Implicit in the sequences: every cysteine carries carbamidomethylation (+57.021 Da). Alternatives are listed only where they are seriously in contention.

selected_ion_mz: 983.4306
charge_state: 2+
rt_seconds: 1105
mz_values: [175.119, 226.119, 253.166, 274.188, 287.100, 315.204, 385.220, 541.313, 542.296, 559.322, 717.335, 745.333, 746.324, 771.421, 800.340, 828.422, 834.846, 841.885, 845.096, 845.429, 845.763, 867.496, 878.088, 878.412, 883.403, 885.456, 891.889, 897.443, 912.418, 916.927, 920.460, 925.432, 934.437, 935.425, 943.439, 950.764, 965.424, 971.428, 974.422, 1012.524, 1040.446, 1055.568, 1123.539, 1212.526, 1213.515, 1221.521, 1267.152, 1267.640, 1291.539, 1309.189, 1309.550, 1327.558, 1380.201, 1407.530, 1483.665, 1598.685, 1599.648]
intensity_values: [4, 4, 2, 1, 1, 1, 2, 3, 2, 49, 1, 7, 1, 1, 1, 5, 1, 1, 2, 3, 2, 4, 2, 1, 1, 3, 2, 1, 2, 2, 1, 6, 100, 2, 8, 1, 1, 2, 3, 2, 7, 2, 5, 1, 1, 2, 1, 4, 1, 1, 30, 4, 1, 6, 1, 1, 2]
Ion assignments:
| m/z | ion |
|---|---|
| 934.437 | precursor-H3PO4(2+) |
| 559.322 | y5 |
| 1309.550 | b12-H3PO4 |
| 943.439 | a8 |
| 745.333 | b6 |
| 1040.446 | b9-H3PO4 |
| 1407.530 | b12 |
| 828.422 | y8 |
| 1123.539 | y11-H3PO4 |
| 175.119 | y1 |
| 974.422 | precursor-H2O(2+) |
| 541.313 | y5-H2O |
| 385.220 | b3 |
| 1221.521 | y11 |
| 542.296 | y5-NH3 |
| 253.166 | b2-NH3 |
| 971.428 | b8 |
| 1483.665 | y14-H3PO4 |
| 897.443 | y9-H3PO4 |
| 1598.685 | y15-H3PO4 |
| 717.335 | a6 |
| 274.188 | y2 |
Candidate sequences:
- LRDACEPES[+79.9663]GPDPSTVR: 99%
Mods: phosphorylation on S9 | Formula: C76H125N24O33PS | Monoisotopic mass: 1964.8299 Da | Precursor mass error: +8.5 ppm | Matched intensity: 78% | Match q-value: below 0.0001 | Protein's organism: Mus musculus | Measured neutral mass: 1964.847 Da | Order not fixed by the main ion series: L1-D3, A4-E6, P7-E8, G10-D12, P13-T15

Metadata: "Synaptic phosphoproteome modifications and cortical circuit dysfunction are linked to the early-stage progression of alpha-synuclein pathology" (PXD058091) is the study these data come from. The sample under study is from Mus musculus. Cortex homogenized in ammonium bicarbonate with inhibitors, acetone precipitated, reduced/alkylated (iodoethanol), barocycler trypsin digestion, C18 desalting, PolyMAC phosphopeptide enrichment; nanoLC C18 160-min gradient, Orbitrap Fusion Lumos DDA HCD. The digestion used trypsin. These are HCD spectra acquired on Orbitrap Fusion Lumos.